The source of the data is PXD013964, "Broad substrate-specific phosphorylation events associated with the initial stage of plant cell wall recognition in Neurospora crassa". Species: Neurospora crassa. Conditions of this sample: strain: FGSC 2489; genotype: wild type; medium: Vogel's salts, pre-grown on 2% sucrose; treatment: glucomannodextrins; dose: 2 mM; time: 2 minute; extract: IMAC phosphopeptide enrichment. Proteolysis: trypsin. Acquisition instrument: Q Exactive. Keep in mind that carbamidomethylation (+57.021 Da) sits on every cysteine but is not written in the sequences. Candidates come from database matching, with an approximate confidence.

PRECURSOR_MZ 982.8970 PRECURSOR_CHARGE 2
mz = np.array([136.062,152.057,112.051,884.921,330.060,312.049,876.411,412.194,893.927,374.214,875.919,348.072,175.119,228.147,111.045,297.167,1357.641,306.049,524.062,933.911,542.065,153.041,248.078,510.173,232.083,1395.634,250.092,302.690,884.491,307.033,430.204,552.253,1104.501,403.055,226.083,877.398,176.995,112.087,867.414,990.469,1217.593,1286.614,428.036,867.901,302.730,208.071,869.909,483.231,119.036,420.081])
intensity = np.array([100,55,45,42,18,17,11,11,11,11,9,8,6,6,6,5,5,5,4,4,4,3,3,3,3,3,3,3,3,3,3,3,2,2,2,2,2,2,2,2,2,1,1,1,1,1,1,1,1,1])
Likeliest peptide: RAS(+79.97)DAS(+79.97)INASTNQDAQR (0.90)
Mods: phosphorylation on S3 and phosphorylation on S6 | Elemental formula: C69H119N27O36P2 | Precursor error: +0.4 ppm | Explained intensity: 14% | Cleavages seen: 7 of 16 | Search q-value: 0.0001 | Species: Neurospora crassa | Residues whose order the peaks leave open: R1-A2, S3-D4, A5-S6, A9-D14, A15-Q16
Interpreted peaks: imm. R-NH3 at 112.087, y1 at 175.119, b2 at 228.147, b3-H3PO4 at 297.167, y3 at 374.214, b4-H3PO4 at 412.194, b5-H3PO4 at 483.231, b4 at 510.173, prec-H3PO4^2 at 933.911, y9 at 990.469, y10 at 1104.501, y11 at 1217.593, y12-H3PO4 at 1286.614, y13-H3PO4 at 1357.641